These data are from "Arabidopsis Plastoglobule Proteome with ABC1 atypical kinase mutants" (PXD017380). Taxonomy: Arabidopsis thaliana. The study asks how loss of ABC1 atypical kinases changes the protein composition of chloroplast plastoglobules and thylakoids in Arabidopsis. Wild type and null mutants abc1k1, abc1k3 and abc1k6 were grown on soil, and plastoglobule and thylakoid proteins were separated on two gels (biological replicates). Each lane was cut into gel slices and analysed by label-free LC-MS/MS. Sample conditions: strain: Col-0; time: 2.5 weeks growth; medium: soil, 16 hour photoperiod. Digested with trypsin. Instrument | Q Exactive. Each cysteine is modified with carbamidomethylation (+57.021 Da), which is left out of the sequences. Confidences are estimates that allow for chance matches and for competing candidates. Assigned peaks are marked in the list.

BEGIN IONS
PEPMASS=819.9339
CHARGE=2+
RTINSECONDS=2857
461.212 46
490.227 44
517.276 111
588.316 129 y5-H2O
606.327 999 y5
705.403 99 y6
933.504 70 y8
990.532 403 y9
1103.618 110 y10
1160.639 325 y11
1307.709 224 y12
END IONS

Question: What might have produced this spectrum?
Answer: SLMFGLGDLVPFTNK, 99%